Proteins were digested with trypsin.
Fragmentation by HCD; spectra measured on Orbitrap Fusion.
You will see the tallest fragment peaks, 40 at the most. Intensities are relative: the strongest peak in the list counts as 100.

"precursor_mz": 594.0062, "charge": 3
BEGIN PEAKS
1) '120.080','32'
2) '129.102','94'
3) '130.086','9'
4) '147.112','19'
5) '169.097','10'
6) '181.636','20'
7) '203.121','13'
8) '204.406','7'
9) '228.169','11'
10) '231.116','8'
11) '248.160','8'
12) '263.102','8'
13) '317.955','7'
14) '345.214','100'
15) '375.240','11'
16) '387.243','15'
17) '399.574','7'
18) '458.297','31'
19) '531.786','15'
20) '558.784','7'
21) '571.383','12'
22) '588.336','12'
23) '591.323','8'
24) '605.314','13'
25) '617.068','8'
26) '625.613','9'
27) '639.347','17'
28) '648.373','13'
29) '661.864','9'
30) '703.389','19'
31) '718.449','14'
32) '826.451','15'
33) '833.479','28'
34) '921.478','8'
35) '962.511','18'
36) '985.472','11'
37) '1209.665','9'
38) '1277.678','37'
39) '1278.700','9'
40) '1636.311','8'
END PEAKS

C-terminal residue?
Lysine, written K.

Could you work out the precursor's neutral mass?
1778.997 Da [(m/z − 1.00728) × 3].

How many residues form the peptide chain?
The peptide is 15 residues long.

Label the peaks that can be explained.
147.112 = y_1 +K | 248.160 = y_2 +T | 345.214 = y_3 +P | 458.297 = y_4 +L | 571.383 = y_5 +I | 718.449 = y_6 +F | 833.479 = y_7 +D | 962.511 = y_8 +E | 1277.678 = y_11 +PAF | 639.347 = y_11 2+ | 703.389 = y_12 2+ +K | 826.451 = y_14 2+ +FV | 375.240 = b_3 +KFV | 531.786 = b_9 2+ | 605.314 = b_10 2+ +F | 661.864 = b_11 2+ +I | 129.102 = y_1-H2O | 130.086 = y_1-NH3 | 588.336 = prec-NH3 3+ | 169.097 = int(PA) | 228.169 = int(VK) | 263.102 = int(DF) | 120.080 = F immonium

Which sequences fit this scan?
KFVKPAFEDFILPTK [secure]

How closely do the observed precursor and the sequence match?
theoretical_mz=594.0063; error=-0.2 ppm.

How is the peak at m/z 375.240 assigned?
What appears at m/z 375.240 is b_3, namely the first 3 residues (KFV), charge 1+.

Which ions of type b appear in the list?
b3, b9, b10 and b11.